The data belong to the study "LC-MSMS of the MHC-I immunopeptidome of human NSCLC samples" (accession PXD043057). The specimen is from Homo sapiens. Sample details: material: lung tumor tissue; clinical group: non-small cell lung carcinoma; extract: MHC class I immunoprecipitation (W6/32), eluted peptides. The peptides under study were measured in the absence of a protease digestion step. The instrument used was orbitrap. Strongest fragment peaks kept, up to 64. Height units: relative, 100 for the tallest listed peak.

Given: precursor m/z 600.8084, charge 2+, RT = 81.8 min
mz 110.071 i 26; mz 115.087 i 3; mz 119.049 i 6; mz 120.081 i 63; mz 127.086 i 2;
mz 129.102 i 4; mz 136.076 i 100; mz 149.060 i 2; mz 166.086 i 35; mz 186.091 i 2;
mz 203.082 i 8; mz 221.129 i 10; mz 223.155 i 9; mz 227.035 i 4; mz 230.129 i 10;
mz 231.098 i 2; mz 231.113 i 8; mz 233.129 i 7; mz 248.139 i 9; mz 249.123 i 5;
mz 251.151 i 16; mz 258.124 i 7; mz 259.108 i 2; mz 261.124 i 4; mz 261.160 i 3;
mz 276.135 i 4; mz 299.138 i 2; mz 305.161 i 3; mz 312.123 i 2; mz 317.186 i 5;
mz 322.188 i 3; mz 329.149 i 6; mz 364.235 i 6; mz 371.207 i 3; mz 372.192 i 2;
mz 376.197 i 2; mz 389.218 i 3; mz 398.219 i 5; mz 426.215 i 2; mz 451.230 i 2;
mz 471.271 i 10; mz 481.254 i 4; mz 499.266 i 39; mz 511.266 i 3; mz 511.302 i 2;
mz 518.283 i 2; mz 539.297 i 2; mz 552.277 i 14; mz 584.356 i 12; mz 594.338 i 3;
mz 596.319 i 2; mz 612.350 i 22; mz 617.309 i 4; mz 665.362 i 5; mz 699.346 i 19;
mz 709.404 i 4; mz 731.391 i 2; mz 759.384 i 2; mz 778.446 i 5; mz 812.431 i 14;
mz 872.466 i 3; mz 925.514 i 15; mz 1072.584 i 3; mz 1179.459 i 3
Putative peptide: TFIHLPYYF (secure)
Mods: none
Precursor mass error: +0.6 ppm
Matched intensity: 69%
Protein: Gliomedin (GLDN, Q6ZMI3)
Residues: 361-369
Protein's organism: Homo sapiens
Neutral mass: 1199.602 Da
Ions assigned: 110.071 = imm. H | 120.081 = imm. F | 136.076 = imm. Y | 166.086 = y1+ | 221.129 = a2+ | 223.155 = internal IH-CO | 231.113 = b2-H2O+ | 233.129 = internal PY-CO | 249.123 = b2+ | 251.151 = internal IH | 261.124 = internal PY | 261.160 = internal FI | 329.149 = y2+ | 364.235 = internal IHL | 398.219 = internal FIH | 471.271 = a4+ | 481.254 = b4-H2O+ | 499.266 = b4+ | 511.266 = internal HLPY | 511.302 = internal FIHL | 584.356 = a5+ | 594.338 = b5-H2O+ | 612.350 = b5+ | 709.404 = b6+ | 872.466 = b7+